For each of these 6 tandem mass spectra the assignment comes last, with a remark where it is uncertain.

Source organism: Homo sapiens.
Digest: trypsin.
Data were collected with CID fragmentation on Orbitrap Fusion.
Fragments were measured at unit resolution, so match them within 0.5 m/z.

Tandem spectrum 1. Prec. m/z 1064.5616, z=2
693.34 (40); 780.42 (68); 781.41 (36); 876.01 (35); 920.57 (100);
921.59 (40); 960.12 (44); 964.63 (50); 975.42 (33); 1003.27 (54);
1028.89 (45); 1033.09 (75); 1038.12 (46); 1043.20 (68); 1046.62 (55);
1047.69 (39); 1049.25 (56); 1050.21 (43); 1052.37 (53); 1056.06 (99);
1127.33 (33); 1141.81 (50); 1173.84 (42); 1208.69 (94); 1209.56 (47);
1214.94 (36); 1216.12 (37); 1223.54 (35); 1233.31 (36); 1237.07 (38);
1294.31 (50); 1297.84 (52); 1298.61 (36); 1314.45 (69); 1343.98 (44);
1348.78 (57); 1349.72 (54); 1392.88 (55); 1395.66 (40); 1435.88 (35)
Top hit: [TMT6plex]-FNMASPESDFGINLK[TMT6plex]
Estimated confidence: 35%
Peak annotations: 693.34 b4; 780.42 b5; 781.41 b5 isotope; 920.57 y6; 921.59 y6 isotope; 1208.69 b9; 1209.56 b9 isotope; 1348.78 y10; 1349.72 y10 isotope; 1435.88 y11

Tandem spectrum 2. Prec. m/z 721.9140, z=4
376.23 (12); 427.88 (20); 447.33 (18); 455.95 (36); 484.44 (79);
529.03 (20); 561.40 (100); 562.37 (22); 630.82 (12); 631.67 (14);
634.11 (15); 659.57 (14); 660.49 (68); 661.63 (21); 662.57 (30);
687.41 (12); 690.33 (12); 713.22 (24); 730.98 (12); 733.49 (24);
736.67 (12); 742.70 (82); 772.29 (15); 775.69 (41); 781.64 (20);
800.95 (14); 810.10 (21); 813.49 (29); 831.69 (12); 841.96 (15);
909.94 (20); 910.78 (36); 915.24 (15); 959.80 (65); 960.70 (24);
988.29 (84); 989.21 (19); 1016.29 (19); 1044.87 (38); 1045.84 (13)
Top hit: no reliable match

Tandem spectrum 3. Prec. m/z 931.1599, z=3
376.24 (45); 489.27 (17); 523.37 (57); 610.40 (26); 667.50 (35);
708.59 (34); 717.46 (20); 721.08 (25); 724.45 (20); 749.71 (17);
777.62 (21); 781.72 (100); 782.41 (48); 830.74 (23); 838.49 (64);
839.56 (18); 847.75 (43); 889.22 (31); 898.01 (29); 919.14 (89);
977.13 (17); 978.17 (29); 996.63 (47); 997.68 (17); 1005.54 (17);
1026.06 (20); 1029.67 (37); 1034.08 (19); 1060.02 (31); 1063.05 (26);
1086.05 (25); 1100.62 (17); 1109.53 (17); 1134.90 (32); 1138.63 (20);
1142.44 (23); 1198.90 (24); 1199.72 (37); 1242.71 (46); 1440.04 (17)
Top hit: [TMT6plex]-VLDGAVLVLC[Carbamidomethyl]AVGGVQC[Carbamidomethyl]Q[Deamidated]TMTVNR picked at isotope +1
Estimated confidence: 25%
Could also be: [TMT6plex]-VLDGAVLVLC[Carbamidomethyl]AVGGVQ[Deamidated]C[Carbamidomethyl]QTMTVNR picked at isotope +1 (prob. 15%); [TMT6plex]-VLDGAVLVLC[Carbamidomethyl]AVGGVQC[Carbamidomethyl]QTMTVNR picked at isotope +2 (prob. 10%)
Peak annotations for the first candidate: 489.27 y4; 667.50 y12-H2O²⁺ or b5-H2O; 777.62 b14²⁺; 898.01 y16²⁺; 996.63 b8; 997.68 b8 isotope; 1086.05 b19²⁺; 1109.53 b9; 1138.63 y9; 1242.71 b22-H2O²⁺; 1440.04 b12

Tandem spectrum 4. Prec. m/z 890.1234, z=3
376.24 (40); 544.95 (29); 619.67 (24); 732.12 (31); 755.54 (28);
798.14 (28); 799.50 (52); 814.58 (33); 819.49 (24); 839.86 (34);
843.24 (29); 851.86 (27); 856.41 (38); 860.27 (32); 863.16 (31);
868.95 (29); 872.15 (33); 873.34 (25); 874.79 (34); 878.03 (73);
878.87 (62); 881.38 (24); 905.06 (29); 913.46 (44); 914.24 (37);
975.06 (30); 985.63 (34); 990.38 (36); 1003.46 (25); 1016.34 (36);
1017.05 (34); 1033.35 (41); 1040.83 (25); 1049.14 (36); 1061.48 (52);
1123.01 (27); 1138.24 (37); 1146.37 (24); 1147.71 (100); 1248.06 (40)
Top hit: [TMT6plex]-SGSVAN[Deamidated]NWIEIYNFVQQLAER
Estimated confidence: 25%
Could also be: [TMT6plex]-SGSVANN[Deamidated]WIEIYNFVQQLAER (prob. 20%)
Peak annotations for the first candidate: 755.54 y12²⁺; 839.86 b13²⁺; 843.24 y7 or b7-NH3; 860.27 b7; 905.06 y14²⁺; 913.46 b14²⁺; 990.38 y8; 1147.71 b18²⁺; 1248.06 b20²⁺

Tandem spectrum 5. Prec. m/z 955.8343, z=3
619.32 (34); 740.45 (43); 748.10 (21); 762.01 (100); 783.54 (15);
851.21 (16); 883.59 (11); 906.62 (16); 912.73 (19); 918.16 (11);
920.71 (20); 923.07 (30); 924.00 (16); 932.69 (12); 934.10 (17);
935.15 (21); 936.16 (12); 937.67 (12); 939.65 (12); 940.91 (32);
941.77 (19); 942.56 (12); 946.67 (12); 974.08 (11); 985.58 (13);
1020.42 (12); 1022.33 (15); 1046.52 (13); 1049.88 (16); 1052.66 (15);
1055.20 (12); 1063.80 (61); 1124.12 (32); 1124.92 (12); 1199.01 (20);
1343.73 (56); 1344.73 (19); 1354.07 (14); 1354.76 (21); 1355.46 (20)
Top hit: [TMT6plex]-SMYEPGSALK[TMT6plex]PFGGPPGDELTTR
Estimated confidence: 90%
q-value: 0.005
Cleavage: one end was not made by the enzyme
Peak annotations: 619.32 y5; 740.45 b4; 762.01 b10²⁺; 851.21 y14²⁺; 912.73 b13²⁺; 940.91 b14²⁺; 985.58 y9; 1052.66 b8; 1063.80 y19²⁺; 1124.12 b18²⁺; 1343.73 y13; 1344.73 y13 isotope

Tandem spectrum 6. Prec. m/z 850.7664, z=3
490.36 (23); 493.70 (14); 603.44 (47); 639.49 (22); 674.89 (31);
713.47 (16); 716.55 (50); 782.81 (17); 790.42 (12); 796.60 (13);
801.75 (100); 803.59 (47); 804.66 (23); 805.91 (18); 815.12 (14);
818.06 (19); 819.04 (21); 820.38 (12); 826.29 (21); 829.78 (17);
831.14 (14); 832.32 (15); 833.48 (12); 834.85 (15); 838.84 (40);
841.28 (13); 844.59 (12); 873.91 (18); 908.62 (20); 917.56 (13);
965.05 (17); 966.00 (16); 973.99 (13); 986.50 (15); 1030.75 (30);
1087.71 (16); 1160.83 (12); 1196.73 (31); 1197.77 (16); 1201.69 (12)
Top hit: [TMT6plex]-SVC[Carbamidomethyl]HC[Carbamidomethyl]LYQATC[Carbamidomethyl]HSLLNK[TMT6plex] picked at isotope +1
Estimated confidence: 99%
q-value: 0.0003
Peak annotations: 490.36 y2; 493.70 b6²⁺; 603.44 y3; 639.49 b8²⁺; 674.89 b9²⁺; 713.47 b4; 716.55 y4; 782.81 y11²⁺; 796.60 b11-H2O²⁺; 803.59 y5; 804.66 y5 isotope; 838.84 y12²⁺; 844.59 precursor-H2O³⁺; 873.91 b12²⁺; 908.62 b13-H2O²⁺; 917.56 b13²⁺; 965.05 b14-H2O²⁺; 973.99 b14²⁺; 986.50 b6; 1030.75 b15²⁺; 1087.71 b16²⁺; 1201.69 y8